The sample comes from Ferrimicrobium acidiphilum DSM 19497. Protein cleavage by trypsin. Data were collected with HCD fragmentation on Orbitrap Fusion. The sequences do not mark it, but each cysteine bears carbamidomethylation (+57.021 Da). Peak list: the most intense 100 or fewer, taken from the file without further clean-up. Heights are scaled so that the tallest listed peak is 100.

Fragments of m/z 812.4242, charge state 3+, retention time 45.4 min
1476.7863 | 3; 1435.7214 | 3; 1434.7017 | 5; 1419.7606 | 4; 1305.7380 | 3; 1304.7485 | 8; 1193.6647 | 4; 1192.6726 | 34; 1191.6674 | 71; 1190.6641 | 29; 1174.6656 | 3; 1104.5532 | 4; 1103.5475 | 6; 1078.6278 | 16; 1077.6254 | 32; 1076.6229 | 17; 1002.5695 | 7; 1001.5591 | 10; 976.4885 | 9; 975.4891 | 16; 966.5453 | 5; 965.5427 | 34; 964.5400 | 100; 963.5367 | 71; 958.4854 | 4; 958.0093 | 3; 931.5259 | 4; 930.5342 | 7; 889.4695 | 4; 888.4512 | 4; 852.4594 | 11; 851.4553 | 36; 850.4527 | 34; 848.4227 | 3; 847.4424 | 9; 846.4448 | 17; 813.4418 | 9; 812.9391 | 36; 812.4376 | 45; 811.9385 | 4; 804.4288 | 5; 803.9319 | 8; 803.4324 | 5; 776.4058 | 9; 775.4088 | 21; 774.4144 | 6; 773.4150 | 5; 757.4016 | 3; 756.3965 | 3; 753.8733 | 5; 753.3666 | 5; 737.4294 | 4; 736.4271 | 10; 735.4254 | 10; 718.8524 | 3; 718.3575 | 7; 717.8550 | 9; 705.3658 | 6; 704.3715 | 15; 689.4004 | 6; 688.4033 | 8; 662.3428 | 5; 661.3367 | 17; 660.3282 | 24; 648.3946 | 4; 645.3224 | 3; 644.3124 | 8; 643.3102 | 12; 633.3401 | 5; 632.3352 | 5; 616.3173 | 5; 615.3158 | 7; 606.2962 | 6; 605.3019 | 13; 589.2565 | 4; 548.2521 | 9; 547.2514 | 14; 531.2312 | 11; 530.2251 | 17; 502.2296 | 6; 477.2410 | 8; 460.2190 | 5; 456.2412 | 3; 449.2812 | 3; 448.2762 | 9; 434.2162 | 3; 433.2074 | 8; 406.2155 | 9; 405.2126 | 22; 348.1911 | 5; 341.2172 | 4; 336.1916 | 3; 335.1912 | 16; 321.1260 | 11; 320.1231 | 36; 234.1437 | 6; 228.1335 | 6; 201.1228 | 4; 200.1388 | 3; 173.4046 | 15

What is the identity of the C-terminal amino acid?
The residue is arginine (R).

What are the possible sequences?
LYALQVLEAPSFQQ(deam)AAVQNSTR
P(correct): 98%

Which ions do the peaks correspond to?
| m/z | ion |
|---|---|
| 660.33 | y12-H2O++ |
| 775.41 | y7 |
| 846.44 | y8 |
| 975.49 | y9 |
| 704.37 | y6 |
| 605.30 | y5 |
| 1001.56 | b9 |
| 717.86 | y13++ |
| 976.49 | y9 isotope |
| 776.41 | y7 isotope |
| 847.44 | y8 isotope |
| 688.40 | b6 |
| 477.24 | y4 |
| 718.36 | y13++ isotope |
| 1002.57 | b9 isotope |
| 930.53 | b8 |
| 1103.55 | y10 |
| 689.40 | b6 isotope |
| 1434.70 | y13 |
| 348.19 | b3 |
| 753.87 | y14++ isotope |
| 753.37 | y14++ |
| 460.22 | y4-NH3 |
| 1104.55 | y10 isotope |

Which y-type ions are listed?
y4, y5, y6, y7, y8, y9, y10, y13 and y14.

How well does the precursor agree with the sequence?
+0.6 ppm, based on a calculated m/z of 812.4237.

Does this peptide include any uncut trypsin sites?
Missed sites: 0.

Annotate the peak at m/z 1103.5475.
m/z: 1103.5475 | Ion: y10 | Description: the last 10 residues (QQAAVQNSTR), charge 1+